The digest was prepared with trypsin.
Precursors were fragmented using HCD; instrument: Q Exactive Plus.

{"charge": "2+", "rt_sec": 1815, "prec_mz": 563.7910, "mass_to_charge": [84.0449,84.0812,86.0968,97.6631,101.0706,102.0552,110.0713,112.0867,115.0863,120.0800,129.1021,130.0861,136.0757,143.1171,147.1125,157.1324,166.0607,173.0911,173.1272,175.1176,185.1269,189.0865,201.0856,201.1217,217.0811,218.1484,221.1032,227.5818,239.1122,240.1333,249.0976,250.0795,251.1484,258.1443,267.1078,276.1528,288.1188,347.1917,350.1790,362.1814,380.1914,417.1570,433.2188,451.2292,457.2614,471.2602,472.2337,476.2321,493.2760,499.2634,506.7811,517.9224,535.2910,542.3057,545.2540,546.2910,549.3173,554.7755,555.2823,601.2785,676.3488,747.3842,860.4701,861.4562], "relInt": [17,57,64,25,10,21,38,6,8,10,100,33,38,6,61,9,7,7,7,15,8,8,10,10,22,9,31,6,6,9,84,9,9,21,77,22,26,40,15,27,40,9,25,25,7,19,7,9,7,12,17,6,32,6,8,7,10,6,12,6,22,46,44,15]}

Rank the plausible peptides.
EHLAISEAQ[+0.9840]K
Confidence: 0.99

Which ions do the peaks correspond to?
| m/z | ion |
|---|---|
| 84.0449 | imm E-H2O |
| 84.0812 | imm K-NH3 |
| 86.0968 | imm L/I |
| 102.0552 | a1 |
| 110.0713 | imm H |
| 129.1021 | y1-H2O |
| 130.0861 | y1-NH3 |
| 147.1125 | y1 |
| 157.1324 | internal-LA-CO |
| 173.0911 | internal-EA-CO |
| 173.1272 | internal-IS-CO |
| 185.1269 | internal-LA |
| 189.0865 | internal-SE-CO |
| 201.0856 | internal-EA |
| 201.1217 | internal-IS |
| 217.0811 | internal-SE |
| 239.1122 | a2 |
| 249.0976 | b2-H2O |
| 251.1484 | internal-HL |
| 258.1443 | y2-H2O |
| 267.1078 | b2 |
| 276.1528 | y2 |
| 288.1188 | internal-SEA |
| 347.1917 | y3 |
| 362.1814 | b3-H2O |
| 380.1914 | b3 |
| 417.1570 | internal-SEAQ[+0.9840] |
| 433.2188 | b4-H2O |
| 451.2292 | b4 |
| 476.2321 | y4 |
| 499.2634 | y9^2 |
| 545.2540 | y5-H2O |
| 555.2823 | p-NH3^2 |
| 676.3488 | y6 |
| 747.3842 | y7 |
| 860.4701 | y8 |

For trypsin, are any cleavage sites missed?
Count: 0.